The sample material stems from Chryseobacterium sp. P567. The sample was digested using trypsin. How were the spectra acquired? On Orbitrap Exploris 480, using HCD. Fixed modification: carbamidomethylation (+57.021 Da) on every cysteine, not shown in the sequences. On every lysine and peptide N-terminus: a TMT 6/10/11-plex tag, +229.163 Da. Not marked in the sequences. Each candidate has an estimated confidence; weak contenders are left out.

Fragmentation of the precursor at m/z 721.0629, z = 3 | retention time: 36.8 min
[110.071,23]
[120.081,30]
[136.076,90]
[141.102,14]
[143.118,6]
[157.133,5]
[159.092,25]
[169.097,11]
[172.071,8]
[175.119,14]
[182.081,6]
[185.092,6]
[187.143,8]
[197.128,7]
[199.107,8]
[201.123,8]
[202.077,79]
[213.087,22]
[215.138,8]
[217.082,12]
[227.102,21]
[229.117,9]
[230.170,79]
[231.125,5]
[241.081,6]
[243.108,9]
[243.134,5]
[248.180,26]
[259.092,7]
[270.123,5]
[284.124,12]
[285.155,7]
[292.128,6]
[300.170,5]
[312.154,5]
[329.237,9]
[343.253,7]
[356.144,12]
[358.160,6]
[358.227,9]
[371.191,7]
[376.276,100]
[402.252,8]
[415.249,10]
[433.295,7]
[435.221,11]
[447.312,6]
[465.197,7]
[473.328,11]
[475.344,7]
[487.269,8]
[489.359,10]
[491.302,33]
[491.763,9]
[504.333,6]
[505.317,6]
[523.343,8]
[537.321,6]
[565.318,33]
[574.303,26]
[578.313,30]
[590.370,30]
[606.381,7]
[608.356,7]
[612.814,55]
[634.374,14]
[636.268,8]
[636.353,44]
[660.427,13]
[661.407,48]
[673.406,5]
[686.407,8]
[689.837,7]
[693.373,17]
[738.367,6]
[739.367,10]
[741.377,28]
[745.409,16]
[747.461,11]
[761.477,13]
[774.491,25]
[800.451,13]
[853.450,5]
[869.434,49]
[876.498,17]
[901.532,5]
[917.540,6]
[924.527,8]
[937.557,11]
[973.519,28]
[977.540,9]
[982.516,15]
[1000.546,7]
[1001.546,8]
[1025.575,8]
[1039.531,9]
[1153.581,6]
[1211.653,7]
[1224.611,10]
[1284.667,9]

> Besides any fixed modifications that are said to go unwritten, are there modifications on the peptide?
No, none.

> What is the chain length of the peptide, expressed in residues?
It has 15 residues.

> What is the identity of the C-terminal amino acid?
K (lysine).

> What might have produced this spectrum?
1. NAYYQLGNAYLAVDK (99%)

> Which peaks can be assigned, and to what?
136.08: imm. Y
230.17: whole tag
243.11: internal-GNA
285.16: internal-LGN
376.28: y1
415.25: b2
491.30: y2
578.31: b3
590.37: y3
661.41: y4
741.38: b4
774.49: y5
869.43: b5
937.56: y6
982.52: b6
1039.53: b7
1153.58: b8
1224.61: b9

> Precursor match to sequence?
m/z calculated: 721.0613. Resulting error: +2.2 ppm.